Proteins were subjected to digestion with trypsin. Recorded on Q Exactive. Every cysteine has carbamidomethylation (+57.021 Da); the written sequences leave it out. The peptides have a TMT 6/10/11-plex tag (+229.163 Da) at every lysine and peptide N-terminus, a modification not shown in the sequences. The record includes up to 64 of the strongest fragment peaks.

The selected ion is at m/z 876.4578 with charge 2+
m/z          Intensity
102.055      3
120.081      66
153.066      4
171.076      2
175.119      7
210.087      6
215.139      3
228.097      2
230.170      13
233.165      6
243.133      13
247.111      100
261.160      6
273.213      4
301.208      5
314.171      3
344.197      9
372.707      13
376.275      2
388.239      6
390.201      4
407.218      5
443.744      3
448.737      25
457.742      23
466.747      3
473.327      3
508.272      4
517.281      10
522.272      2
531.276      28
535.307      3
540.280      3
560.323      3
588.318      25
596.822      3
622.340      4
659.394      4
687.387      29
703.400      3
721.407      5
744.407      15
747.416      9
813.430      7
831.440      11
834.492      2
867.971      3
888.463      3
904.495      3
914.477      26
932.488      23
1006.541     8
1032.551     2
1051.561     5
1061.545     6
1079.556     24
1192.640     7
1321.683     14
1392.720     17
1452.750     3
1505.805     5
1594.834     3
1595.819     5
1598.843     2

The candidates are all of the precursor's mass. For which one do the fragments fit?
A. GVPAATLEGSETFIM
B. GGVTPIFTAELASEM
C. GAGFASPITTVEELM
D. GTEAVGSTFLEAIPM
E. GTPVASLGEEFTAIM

D; GTEAVGSTFLEAIPM.

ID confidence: very high
Marked peaks: Imm-E (102.06), Imm-F (120.08), int. LE-CO (215.14), tag ion (230.17), int. FL-CO (233.17), int. LE (243.13), y(2) (247.11), int. FL (261.16), int. LEA (314.17), b(2) (388.24), int. FLE (390.20), b(3) (517.28), a(4) (560.32), b(4) (588.32), a(5) (659.39), b(5) (687.39), b(6) (744.41), b(7)-H2O (813.43), b(7) (831.44), a(8) (904.50), b(8)-H2O (914.48), b(8) (932.49), a(9) (1051.56), b(9)-H2O (1061.55), b(9) (1079.56), b(10) (1192.64), b(11) (1321.68), b(12) (1392.72), b(13) (1505.81)